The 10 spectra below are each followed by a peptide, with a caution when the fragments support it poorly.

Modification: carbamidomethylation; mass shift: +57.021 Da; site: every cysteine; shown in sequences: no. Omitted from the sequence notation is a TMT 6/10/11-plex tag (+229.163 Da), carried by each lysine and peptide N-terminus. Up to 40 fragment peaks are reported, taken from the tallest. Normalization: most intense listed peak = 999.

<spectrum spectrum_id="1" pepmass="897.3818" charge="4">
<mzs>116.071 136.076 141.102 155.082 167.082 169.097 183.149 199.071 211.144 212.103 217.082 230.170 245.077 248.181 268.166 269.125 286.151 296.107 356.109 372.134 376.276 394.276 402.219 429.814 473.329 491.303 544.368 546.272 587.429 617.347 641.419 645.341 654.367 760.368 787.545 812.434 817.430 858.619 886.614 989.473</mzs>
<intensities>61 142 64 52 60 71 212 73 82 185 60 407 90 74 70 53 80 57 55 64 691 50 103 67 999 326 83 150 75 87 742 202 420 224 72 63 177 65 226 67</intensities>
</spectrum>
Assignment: no reliable match

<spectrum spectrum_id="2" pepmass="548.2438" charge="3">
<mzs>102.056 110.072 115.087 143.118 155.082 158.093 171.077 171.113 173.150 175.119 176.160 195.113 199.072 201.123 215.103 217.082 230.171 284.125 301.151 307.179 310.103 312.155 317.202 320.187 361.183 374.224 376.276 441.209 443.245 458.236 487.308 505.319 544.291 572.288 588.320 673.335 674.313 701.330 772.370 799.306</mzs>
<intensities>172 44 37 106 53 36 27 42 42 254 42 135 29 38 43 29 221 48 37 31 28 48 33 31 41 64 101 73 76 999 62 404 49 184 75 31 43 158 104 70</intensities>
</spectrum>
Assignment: SGS(+79.97)EEAVTDPGER [99%]
PTMs: phosphorylation on S3
Elemental formula: C60[13C]4H105N17[15N]O30P
Calculated monoisotopic mass: 1641.7086 Da
Mass error: +0.6 ppm
Stretches of unproven order: S3-E5, A6-V7, T8-D9, G11-E12
Fragment assignments: [(175.12, "y_1"), (361.18, "y_3"), (458.24, "y_4"), (674.31, "y_6"), (317.20, "b_1"), (374.22, "b_2"), (799.31, "b_5"), (158.09, "y_1-NH3"), (441.21, "y_4-NH3"), (443.25, "b_3-H3PO4"), (572.29, "b_4-H3PO4"), (701.33, "b_5-H3PO4"), (772.37, "b_6-H3PO4"), (143.12, "int AV-CO"), (155.08, "int PG"), (171.11, "int AV"), (199.07, "int TD-H2O"), (201.12, "int VT"), (217.08, "int TD"), (284.13, "int PGE"), (102.06, "imm E"), (230.17, "tag ion")]

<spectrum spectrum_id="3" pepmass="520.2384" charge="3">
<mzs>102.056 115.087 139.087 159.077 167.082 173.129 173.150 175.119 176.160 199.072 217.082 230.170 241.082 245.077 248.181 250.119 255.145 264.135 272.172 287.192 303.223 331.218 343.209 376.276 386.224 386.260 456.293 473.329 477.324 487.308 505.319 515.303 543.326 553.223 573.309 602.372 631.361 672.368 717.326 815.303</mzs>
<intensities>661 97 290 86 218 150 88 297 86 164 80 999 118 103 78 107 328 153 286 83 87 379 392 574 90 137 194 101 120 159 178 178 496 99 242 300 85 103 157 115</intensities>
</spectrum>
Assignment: unidentified

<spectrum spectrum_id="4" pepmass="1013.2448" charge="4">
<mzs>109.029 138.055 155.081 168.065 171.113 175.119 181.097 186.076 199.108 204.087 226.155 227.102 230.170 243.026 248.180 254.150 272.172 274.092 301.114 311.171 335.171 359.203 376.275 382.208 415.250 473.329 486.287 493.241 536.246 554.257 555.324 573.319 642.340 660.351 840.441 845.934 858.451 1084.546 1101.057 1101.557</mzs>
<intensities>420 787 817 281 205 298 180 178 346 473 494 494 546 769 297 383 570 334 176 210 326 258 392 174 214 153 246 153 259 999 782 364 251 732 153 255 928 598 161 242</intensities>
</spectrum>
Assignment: no reliable match

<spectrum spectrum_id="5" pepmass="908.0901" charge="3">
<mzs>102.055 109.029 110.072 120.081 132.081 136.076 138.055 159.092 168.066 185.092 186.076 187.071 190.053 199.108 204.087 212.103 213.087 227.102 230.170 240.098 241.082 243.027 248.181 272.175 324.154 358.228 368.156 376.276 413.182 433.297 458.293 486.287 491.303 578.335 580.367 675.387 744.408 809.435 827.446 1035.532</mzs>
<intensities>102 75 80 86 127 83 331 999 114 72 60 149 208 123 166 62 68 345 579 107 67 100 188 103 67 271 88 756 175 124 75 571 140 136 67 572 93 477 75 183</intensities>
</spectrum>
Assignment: none found

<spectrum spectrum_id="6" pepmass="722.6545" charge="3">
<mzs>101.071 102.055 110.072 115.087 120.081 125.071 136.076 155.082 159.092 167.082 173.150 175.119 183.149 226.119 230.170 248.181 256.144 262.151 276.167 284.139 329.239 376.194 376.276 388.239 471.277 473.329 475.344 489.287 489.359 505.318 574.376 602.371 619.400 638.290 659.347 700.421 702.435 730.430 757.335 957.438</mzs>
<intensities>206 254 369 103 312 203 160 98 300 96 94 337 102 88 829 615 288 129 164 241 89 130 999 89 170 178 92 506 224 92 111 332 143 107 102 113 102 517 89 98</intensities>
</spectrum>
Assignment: TGTLQPWNS(+79.97)DS(+79.97)TLNSR [40%]; alternatively TGTLQPWNS(+79.97)DSTLNS(+79.97)R [40%]; alternatively TGTLQPWNS(+79.97)DST(+79.97)LNSR [15%]
Same sequence; the site is what is uncertain.
Fragment assignments for the leading candidate: [(175.12, "y_1"), (262.15, "y_2"), (376.19, "y_3"), (388.24, "b_2"), (489.29, "b_3"), (602.37, "b_4"), (730.43, "b_5"), (659.35, "y_6-H3PO4"), (471.28, "b_3-H2O"), (574.38, "a_4"), (702.44, "a_5"), (101.07, "imm Q"), (159.09, "imm W"), (230.17, "tag ion")]

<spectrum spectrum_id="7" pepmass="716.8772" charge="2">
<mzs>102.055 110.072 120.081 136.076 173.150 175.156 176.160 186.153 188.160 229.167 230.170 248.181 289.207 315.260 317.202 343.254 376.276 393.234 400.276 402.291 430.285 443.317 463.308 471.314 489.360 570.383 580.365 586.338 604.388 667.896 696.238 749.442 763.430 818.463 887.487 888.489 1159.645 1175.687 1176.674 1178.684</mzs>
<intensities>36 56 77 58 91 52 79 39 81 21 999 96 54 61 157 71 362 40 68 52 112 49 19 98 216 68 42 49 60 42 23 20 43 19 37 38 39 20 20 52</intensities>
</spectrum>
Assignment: SISS(+79.97)MELK [80%]; alternatively SIS(+79.97)SMELK [20%]
Same sequence; the site is what is uncertain.
Fragment assignments for the leading candidate: [(376.28, "y_1"), (489.36, "y_2"), (749.44, "y_4"), (317.20, "b_1"), (430.29, "b_2"), (818.46, "y_5-H3PO4"), (586.34, "b_4-H3PO4"), (289.21, "a_1"), (402.29, "a_2"), (667.90, "parent-H3PO4++"), (102.06, "imm E"), (230.17, "tag ion")]

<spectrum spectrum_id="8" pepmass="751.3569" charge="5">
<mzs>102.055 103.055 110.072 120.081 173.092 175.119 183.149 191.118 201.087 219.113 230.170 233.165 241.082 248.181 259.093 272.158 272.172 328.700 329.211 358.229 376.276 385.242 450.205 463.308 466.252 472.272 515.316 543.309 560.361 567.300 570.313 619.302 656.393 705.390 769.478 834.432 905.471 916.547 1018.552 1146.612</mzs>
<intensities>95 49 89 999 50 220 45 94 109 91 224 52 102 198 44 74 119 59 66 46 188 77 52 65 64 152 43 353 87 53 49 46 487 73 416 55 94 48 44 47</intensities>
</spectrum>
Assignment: none found

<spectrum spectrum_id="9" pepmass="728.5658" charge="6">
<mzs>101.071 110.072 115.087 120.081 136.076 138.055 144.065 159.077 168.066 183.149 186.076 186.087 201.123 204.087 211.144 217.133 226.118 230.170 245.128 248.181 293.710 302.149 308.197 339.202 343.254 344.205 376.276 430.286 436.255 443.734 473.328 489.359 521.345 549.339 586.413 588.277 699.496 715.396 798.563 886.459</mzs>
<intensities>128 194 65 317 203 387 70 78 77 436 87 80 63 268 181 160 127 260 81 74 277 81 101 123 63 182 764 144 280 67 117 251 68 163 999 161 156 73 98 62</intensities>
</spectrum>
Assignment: none found

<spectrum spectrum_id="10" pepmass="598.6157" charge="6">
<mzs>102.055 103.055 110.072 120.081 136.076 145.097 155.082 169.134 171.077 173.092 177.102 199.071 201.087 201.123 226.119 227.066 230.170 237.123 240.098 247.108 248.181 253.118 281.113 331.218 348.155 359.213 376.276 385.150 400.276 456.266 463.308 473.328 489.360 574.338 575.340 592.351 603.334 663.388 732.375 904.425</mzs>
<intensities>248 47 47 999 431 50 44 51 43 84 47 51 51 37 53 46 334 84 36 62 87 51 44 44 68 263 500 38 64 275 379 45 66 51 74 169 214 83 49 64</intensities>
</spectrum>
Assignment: unknown

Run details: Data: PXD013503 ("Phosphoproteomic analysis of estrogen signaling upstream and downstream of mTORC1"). Taxonomy: Homo sapiens. MS used: Q Exactive.